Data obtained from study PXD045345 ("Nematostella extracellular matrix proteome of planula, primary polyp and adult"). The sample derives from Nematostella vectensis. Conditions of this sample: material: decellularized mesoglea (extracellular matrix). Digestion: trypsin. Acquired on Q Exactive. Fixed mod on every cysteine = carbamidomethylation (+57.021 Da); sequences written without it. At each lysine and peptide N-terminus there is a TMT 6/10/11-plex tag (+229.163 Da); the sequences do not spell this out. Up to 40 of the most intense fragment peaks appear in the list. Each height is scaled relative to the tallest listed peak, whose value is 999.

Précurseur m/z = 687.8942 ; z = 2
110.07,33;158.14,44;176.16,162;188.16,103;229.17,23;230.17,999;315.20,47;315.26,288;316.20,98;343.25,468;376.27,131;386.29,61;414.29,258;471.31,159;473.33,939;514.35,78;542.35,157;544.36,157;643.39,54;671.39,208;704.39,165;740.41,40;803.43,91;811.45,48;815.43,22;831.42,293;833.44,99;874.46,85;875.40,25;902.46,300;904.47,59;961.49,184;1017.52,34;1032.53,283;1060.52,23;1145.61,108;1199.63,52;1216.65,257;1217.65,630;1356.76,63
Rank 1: LAGAECAPK (high)
Mods: only the fixed ones
Elemental formula: C54[13C]8H105N13[15N]2O17S
Theoretical neutral mass: 1373.7743 Da
Intensity explained: 76%
Backbone bonds with an ion: 8 of 8
Residues the ladder does not order: none
Fragment ions: 230.17 cleaved tag, 315.26 a1, 343.25 b1, 376.27 y1, 386.29 a2, 414.29 b2, 471.31 b3, 473.33 y2, 514.35 a4, 542.35 b4, 544.36 y3, 643.39 a5, 671.39 b5, 704.39 y4, 803.43 a6, 815.43 y5-H2O, 831.42 b6, 833.44 y5, 874.46 a7, 902.46 b7, 904.47 y6, 961.49 y7, 1032.53 y8